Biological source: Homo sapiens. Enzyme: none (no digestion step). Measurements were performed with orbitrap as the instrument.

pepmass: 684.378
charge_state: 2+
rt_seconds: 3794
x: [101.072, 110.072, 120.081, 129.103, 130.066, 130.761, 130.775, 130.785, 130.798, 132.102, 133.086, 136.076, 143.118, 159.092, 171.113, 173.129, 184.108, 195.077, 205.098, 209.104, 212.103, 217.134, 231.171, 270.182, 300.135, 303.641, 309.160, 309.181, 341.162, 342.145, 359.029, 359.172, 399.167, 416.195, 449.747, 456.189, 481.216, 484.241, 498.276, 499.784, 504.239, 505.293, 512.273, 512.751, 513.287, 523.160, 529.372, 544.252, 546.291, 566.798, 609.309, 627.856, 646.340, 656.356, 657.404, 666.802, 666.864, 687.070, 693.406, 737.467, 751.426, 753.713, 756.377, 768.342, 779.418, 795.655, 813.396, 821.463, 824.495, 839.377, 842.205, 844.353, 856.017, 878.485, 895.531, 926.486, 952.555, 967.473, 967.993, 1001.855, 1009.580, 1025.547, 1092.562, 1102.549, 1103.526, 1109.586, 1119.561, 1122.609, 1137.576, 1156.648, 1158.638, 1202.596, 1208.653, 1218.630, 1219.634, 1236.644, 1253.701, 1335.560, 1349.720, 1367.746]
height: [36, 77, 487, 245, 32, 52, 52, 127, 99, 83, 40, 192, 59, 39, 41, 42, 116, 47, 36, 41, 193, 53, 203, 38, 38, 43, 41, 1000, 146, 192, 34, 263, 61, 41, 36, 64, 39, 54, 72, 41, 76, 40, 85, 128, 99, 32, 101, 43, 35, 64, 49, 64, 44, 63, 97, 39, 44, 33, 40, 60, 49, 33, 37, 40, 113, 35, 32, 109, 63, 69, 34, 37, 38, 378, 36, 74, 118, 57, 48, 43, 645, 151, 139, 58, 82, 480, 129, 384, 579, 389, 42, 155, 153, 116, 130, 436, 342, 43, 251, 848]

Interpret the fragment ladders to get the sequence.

Neutral mass 1366.741 Da (precursor m/z 684.378, 2+).

y series, read from the C-terminus, beginning at water plus a proton (19.018):
y1 132.102: +113.084 = L/I
y2 231.171: +99.069 = V
y? 529.372: +298.201 = residues not identified by this step
y? 737.467: +208.095 = a gap (could be A + H, in either order)
y? 824.495: +87.028 = S
y? 895.531: +71.036 = A
y? 952.555: +57.024 = G
y? 1009.580: +57.025 = G
y? 1156.648: +147.068 = F
y? 1253.701: +97.053 = P
How far from the last y ion to MH+? 114.05 = N

b ions in order from the N-terminus, measured from a proton (1.007):
b2 212.103: +211.096 = a gap (could be N + P, in either order)
b3 359.172: +147.069 = F
b4 416.195: +57.023 = G
b? 544.252: +128.057 = a gap (could be Q, or A + G, in either order)
b? 768.342: +224.090 = a gap (could be H + S, in either order)
b? 839.377: +71.035 = A
b? 967.473: +128.096 = K
b? 1137.576: +170.103 = a gap (could be A + V, or G + L/I, in either order)
b? 1236.644: +99.068 = V
Taking water and the last b ion from MH+ leaves 113.09 = L/I

The complement of y 737.467 lies 137.05 from b 768.342: H

What the steps support is NPFGGASHAK<gap 170.103>VL; they leave the rest open. Read L as L or I.

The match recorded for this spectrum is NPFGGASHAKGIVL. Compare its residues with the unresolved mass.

GI accounts for the 170.103 gap (calc. 170.106).
Calculated mass 1366.736 Da; observed 1366.741 Da.

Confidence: 99%
Annotation: [(1367.746, "precursor"), (1009.580, "y11"), (1137.576, "b12"), (120.081, "imm. F"), (1109.586, "a12"), (1236.644, "b13"), (1156.648, "y12"), (1253.701, "y13"), (359.172, "b3"), (231.171, "y2"), (212.103, "b2"), (342.145, "b3-NH3"), (1208.653, "a13"), (341.162, "b3-H2O"), (1219.634, "b13-NH3"), (1119.561, "b12-H2O"), (512.751, "b11²⁺"), (952.555, "y10"), (184.108, "a2"), (1218.630, "b13-H2O"), (529.372, "y5"), (132.102, "y1"), (110.072, "imm. H"), (504.239, "b11-NH3²⁺"), (839.377, "b9"), (456.189, "b5-NH3"), (824.495, "y8"), (399.167, "b4-NH3"), (737.467, "y7"), (143.118, "GI-CO internal"), (967.473, "b10"), (484.241, "b10²⁺"), (195.077, "b2-NH3"), (544.252, "b6"), (209.104, "HA internal"), (171.113, "GI internal"), (416.195, "b4"), (505.293, "y11²⁺"), (768.342, "b8"), (270.182, "GIV internal"), (205.098, "FG internal"), (895.531, "y9")]